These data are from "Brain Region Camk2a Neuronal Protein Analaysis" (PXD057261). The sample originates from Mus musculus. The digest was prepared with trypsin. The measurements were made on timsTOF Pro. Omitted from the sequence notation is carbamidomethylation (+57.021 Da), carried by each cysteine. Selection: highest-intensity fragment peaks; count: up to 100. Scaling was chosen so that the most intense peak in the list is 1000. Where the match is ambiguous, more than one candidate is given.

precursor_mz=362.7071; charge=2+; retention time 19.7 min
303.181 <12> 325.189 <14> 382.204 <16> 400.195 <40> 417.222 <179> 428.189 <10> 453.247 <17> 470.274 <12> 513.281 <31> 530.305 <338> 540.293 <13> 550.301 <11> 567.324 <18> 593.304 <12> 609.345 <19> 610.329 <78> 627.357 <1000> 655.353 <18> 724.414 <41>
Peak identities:
| m/z | ion |
|---|---|
| 303.181 | y3 |
| 417.222 | y4 |
| 530.305 | y5 |
| 627.357 | y6 |
| 550.301 | b6 |
| 400.195 | y4-NH3 |
| 513.281 | y5-NH3 |
| 610.329 | y6-NH3 |
| 724.414 | parent |
| 325.189 | int. PLN |
| 453.247 | int. PLNGA |
Possible peptides:
1. PPLNGAR 0.99
Molecular formula: C31H53N11O9 | Calculated mass: 723.4028 Da | Taxon: Mus musculus | Precursor neutral mass: 723.400 Da | Peptide ends: one end was not made by the enzyme | Residues the ladder does not order: G5-A6